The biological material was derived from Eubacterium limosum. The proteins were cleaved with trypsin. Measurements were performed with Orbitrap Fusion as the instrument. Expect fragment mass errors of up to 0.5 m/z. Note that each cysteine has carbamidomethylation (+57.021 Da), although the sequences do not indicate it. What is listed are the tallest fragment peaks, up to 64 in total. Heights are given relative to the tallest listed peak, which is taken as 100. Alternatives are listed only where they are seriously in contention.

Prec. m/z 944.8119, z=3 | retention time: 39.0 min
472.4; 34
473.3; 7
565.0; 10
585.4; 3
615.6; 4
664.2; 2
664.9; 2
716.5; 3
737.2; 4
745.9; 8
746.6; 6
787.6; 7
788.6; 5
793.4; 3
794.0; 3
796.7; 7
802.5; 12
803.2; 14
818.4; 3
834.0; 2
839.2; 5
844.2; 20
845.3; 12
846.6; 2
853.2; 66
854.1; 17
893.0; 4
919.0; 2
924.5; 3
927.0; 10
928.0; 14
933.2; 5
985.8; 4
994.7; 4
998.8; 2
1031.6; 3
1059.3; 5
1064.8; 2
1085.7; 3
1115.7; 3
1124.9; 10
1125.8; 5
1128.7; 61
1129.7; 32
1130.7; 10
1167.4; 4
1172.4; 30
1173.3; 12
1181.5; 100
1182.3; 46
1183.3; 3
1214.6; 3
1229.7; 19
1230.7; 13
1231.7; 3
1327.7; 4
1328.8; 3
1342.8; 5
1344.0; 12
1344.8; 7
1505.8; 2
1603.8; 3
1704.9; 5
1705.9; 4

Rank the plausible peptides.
{"DSIHSFMPIGEIYLTPSVEMIPEVK": "99%"}

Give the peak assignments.
472.4 is y4, 585.4 is y5, 716.5 is y6, 1031.6 is y9, 1128.7 is y10, 565.0 is y10(2+), 1229.7 is y11, 615.6 is y11(2+), 1342.8 is y12, 1505.8 is y13, 818.4 is b7, 1085.7 is b10, 1214.6 is b11, 1327.7 is b12, 745.9 is b13(2+), 1603.8 is b14, 802.5 is b14(2+), 1704.9 is b15, 853.2 is b15(2+), 994.7 is b18(2+), 1059.3 is b19(2+), 1124.9 is b20(2+), 1181.5 is b21(2+), 1344.0 is b24(2+), 844.2 is b15-H2O(2+), 1172.4 is b21-H2O(2+), 473.3 is y4 M+1, 1129.7 is y10 M+1, 1230.7 is y11 M+1, 1328.8 is b12 M+1, 1705.9 is b15 M+1

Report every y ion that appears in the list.
y4, y5, y6, y9, y10, y11, y12 and y13.